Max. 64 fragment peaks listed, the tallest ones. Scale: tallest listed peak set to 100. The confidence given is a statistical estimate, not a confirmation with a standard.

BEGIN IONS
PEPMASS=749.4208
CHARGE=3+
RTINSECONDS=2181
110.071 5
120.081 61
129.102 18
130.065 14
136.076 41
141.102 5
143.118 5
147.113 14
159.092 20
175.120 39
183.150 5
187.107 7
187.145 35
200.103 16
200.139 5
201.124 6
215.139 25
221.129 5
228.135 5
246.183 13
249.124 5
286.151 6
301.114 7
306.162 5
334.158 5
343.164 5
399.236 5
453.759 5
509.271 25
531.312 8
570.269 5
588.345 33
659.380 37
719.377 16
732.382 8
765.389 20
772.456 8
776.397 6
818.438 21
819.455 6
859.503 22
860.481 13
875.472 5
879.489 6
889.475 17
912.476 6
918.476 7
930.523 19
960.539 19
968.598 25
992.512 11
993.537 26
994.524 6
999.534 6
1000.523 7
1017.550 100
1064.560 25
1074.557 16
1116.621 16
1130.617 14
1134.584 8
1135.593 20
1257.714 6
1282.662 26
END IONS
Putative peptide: FTNKDIVAQIVSASIAGD[+57.0215]IVK [70%]
Neutral mass: 2245.241 Da
Assigned peaks:
120.081,Imm-F
129.102,y(1)-18
147.113,y(1)
187.107,VS internal
200.103,AQ internal
201.124,SI internal
221.129,a(2)
246.183,y(2)
249.124,b(2)
301.114,AGD[+57.0215] internal
343.164,GD[+57.0215]I internal
509.271,b(9)^2+
531.312,y(4)
588.345,y(5)
659.380,y(6)
719.377,b(6)
772.456,y(7)
818.438,b(7)
859.503,y(8)
889.475,b(8)
930.523,y(9)
992.512,b(19)-17^2+
999.534,b(9)-18
1000.523,b(9)-17
1017.550,b(9)
1116.621,y(11)
1130.617,b(10)

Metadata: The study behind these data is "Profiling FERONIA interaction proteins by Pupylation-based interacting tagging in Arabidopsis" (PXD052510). organism=Arabidopsis thaliana. Recorded for this sample: strain: Col-0; extract: anti-FLAG immunoprecipitation of pupylated proteins. Cleavage enzyme: trypsin. For these measurements the instrument was Orbitrap Fusion Lumos and fragmentation was done by HCD.